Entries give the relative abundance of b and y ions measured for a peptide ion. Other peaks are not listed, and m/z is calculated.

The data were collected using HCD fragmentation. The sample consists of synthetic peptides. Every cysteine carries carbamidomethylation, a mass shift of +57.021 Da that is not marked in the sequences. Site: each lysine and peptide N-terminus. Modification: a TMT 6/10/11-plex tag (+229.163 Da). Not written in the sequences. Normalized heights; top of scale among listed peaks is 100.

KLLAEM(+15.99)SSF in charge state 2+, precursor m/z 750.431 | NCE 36
[166.086, 12] [y1]
[253.118, 11] [y2]
[340.150, 2] [y3]
[442.820, 30] [b4^2+]
[487.186, 2] [y4]
[507.342, 100] [b5^2+]
[580.859, 26] [b6^2+]
[587.428, 19] [b1]
[624.375, 17] [b7^2+]
[667.891, 7] [b8^2+]
[700.512, 14] [b2]
[813.596, 19] [b3]
[884.633, 18] [b4]
[1013.676, 22] [b5]
[1160.711, 2] [b6]

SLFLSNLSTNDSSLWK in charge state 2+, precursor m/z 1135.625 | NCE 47
[317.202, 100] [b1]
[376.276, 32] [y1]
[430.286, 78] [b2]
[562.355, 19] [y2]
[577.355, 61] [b3]
[675.439, 4] [y3]
[690.439, 20] [b4]
[762.471, 2] [y4]
[777.471, 11] [b5]
[849.503, 3] [y5]
[891.514, 10] [b6]
[1004.598, 2] [b7]

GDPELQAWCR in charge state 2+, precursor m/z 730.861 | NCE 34
[175.119, 10] [y1]
[287.192, 4] [b1]
[335.150, 3] [y2]
[402.219, 79] [b2]
[521.229, 1] [y3]
[592.266, 4] [y4]
[628.314, 13] [b4]
[720.325, 1] [y5]
[741.398, 8] [b5]
[833.409, 11] [y6]
[869.457, 12] [b6]
[940.494, 16] [b7]
[1059.504, 100] [y8]
[1126.573, 4] [b8]
[1174.531, 3] [y9]
[1286.604, 4] [b9]

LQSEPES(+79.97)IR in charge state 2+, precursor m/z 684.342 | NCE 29
[175.119, 53] [y1]
[288.203, 72] [y2]
[343.254, 27] [b1]
[455.201, 5] [y3]
[471.313, 18] [b2]
[558.345, 4] [b3]
[681.297, 14] [y5]
[687.387, 100] [b4]
[913.483, 10] [b6]

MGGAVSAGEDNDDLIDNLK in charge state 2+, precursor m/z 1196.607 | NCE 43
[361.211, 30] [b1]
[376.276, 64] [y1]
[418.232, 20] [b2]
[475.254, 51] [b3]
[489.360, 25] [y2]
[546.291, 100] [b4]
[603.403, 45] [y3]
[645.359, 45] [b5]
[718.430, 19] [y4]
[732.391, 34] [b6]
[803.428, 12] [b7]
[831.514, 8] [y5]
[860.450, 10] [b8]
[944.598, 6] [y6]
[989.492, 11] [b9]
[1104.519, 11] [b10]
[1448.616, 14] [b13]

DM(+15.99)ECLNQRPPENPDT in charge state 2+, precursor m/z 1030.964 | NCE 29
[332.145, 7] [y3]
[345.197, 21] [b1]
[646.800, 7] [b8^2+]
[769.336, 50] [y7]
[808.374, 21] [b11^2+]
[865.395, 29] [b12^2+]
[971.435, 100] [b14^2+]
[1292.593, 7] [b8]

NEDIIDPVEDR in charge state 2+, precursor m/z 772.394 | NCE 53
[175.119, 84] [y1]
[290.146, 32] [y2]
[308.158, 2] [y5^2+]
[344.213, 24] [b1]
[419.188, 3] [y3]
[473.256, 20] [b2]
[518.257, 3] [y4]
[588.283, 100] [b3]
[615.310, 27] [y5]
[701.367, 14] [b4]
[814.451, 2] [b5]
[929.478, 4] [b6]

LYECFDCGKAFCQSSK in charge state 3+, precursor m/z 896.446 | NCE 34
[343.254, 63] [b1]
[376.276, 33] [y1]
[463.308, 21] [y2]
[506.318, 27] [b2]
[550.340, 35] [y3]
[635.360, 38] [b3]
[678.398, 17] [y4]
[707.400, 8] [y8^2+]
[735.911, 13] [y9^2+]
[795.391, 12] [b4]
[815.926, 100] [y10^2+]
[838.429, 33] [y5]
[851.920, 29] [b10^2+]
[873.439, 12] [y11^2+]
[925.455, 12] [b11^2+]
[985.497, 23] [y6]
[1005.470, 10] [b12^2+]
[1026.989, 17] [y13^2+]
[1056.535, 21] [y7]
[1057.486, 42] [b6]
[1069.499, 12] [b13^2+]
[1091.510, 10] [y14^2+]
[1173.042, 19] [y15^2+]

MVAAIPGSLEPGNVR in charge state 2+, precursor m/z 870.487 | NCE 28
[175.119, 8] [y1]
[274.187, 2] [y2]
[361.211, 34] [b1]
[388.230, 1] [y3]
[460.279, 34] [b2]
[513.272, 1] [y10^2+]
[531.316, 27] [b3]
[542.305, 52] [y5]
[602.353, 67] [b4]
[671.347, 2] [y6]
[715.437, 100] [b5]
[784.431, 2] [y7]
[871.463, 12] [y8]
[928.485, 3] [y9]
[956.544, 1] [b8]
[1025.537, 76] [y10]
[1069.628, 2] [b9]
[1138.621, 8] [y11]
[1198.670, 11] [b10]
[1209.659, 7] [y12]
[1280.696, 12] [y13]
[1379.764, 7] [y14]

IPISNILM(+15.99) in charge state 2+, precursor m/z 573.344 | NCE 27
[166.053, 94] [y1]
[279.137, 88] [y2]
[343.254, 18] [b1]
[392.221, 6] [y3]
[506.264, 2] [y4]
[553.391, 15] [b3]
[640.423, 6] [b4]
[754.466, 94] [b5]
[803.433, 4] [y7]
[867.550, 100] [b6]
[980.634, 65] [b7]

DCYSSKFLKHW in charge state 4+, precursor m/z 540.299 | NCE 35
[205.097, 10] [y1]
[342.156, 26] [y2]
[345.197, 15] [b1]
[350.211, 3] [y3^2+]
[406.753, 2] [y4^2+]
[468.624, 1] [y7^3+]
[480.287, 4] [y5^2+]
[505.228, 24] [b2]
[600.310, 31] [b6^2+]
[605.332, 4] [y10^3+]
[606.346, 100] [b9^3+]
[652.032, 21] [b10^3+]
[658.916, 2] [y6^2+]
[668.291, 3] [b3]
[673.844, 15] [b7^2+]
[699.414, 10] [y3]
[702.432, 4] [y7^2+]
[730.386, 9] [b8^2+]
[745.948, 4] [y8^2+]
[755.323, 3] [b4]
[812.498, 2] [y4]
[959.566, 1] [y5]

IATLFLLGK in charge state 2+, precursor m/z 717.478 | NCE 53
[343.254, 100] [b1]
[376.276, 17] [y1]
[414.291, 99] [b2]
[433.297, 33] [y2]
[515.339, 94] [b3]
[546.381, 17] [y3]
[628.423, 37] [b4]
[659.465, 6] [y4]
[775.492, 17] [b5]
[806.534, 3] [y5]

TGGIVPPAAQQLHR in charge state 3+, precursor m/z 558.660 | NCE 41
[175.119, 16] [y1]
[312.178, 7] [y2]
[331.218, 5] [b1]
[376.712, 2] [y6^2+]
[388.239, 4] [b2]
[412.230, 2] [y7^2+]
[425.262, 5] [y3]
[445.261, 63] [b3]
[460.757, 15] [y8^2+]
[509.283, 11] [y9^2+]
[553.320, 7] [y4]
[558.345, 100] [b4]
[657.413, 39] [b5]
[681.379, 8] [y5]
[752.416, 17] [y6]
[823.453, 18] [y7]
[920.506, 41] [y8]
[1017.559, 15] [y9]